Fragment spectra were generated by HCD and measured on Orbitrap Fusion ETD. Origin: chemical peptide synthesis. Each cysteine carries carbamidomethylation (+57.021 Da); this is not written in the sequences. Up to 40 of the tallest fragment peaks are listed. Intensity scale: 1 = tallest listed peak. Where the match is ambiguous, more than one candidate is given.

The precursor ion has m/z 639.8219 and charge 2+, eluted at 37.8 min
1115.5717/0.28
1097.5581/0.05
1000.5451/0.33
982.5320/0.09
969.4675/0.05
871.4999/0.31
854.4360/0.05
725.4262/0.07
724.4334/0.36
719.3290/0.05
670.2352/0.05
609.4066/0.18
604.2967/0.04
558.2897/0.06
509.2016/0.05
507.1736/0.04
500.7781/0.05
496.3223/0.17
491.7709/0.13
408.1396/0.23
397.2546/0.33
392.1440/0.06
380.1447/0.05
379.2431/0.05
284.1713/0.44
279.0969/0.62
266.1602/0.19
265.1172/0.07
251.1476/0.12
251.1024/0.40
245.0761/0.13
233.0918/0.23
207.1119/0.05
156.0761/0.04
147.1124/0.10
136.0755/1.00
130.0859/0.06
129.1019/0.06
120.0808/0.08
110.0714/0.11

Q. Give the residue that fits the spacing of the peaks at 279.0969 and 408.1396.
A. The residue mass of glutamate (E) is 129.0426, which matches the gap of 129.0427.

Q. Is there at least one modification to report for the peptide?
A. The answer is no.

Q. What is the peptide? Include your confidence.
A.
#1 YDEFDLVLHK	99%

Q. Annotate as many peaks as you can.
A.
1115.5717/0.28 y9
1097.5581/0.05 y9-H2O
1000.5451/0.33 y8
982.5320/0.09 y8-H2O
969.4675/0.05 unassigned
871.4999/0.31 y7
854.4360/0.05 unassigned
725.4262/0.07 y6 isotope
724.4334/0.36 y6
719.3290/0.05 unassigned
670.2352/0.05 b5
609.4066/0.18 y5
604.2967/0.04 unassigned
558.2897/0.06 y9++
509.2016/0.05 unassigned
507.1736/0.04 int DEFD
500.7781/0.05 y8++
496.3223/0.17 y4
491.7709/0.13 y8-H2O++
408.1396/0.23 b3
397.2546/0.33 y3
392.1440/0.06 int DEF
380.1447/0.05 a3
379.2431/0.05 y3-H2O
284.1713/0.44 y2
279.0969/0.62 b2
266.1602/0.19 y2-H2O
265.1172/0.07 unassigned
251.1476/0.12 int LH
251.1024/0.40 a2
245.0761/0.13 int DE
233.0918/0.23 unassigned
207.1119/0.05 unassigned
156.0761/0.04 unassigned
147.1124/0.10 y1
136.0755/1.00 Y immonium
130.0859/0.06 y1-NH3
129.1019/0.06 y1-H2O
120.0808/0.08 F immonium
110.0714/0.11 H immonium